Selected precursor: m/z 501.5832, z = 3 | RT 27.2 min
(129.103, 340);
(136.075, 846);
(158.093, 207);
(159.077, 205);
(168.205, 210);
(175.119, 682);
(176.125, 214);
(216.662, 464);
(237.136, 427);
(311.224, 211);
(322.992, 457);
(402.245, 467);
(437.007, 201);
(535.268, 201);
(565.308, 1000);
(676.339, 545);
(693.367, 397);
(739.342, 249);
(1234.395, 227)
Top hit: VHNTTADAQYQVR
Confidence in the match: 99%
Monoisotopic mass: 1501.7274 Da
Precursor error: +0.3 ppm
Backbone bonds with an ion: 6 of 12
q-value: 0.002
From protein: Uncharacterized protein (KXV57_007880, A0A229XT69)
Taxon: Aspergillus fumigatus
Order taken from the database: V1-H2, N3-D7, Q11-V12
Fragment assignments: 136.08 -> Y immonium; 158.09 -> y1-NH3; 175.12 -> y1; 237.14 -> b2; 402.25 -> y3; 565.31 -> y4; 676.34 -> y5-NH3; 693.37 -> y5; 739.34 -> b7

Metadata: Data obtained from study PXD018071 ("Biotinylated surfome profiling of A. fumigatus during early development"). Organism: Aspergillus fumigatus CEA10. The sample: strain: CEA10; extract: SDS buffer extract. Proteolysis: trypsin. The experiment used Q Exactive HF as its mass spectrometer.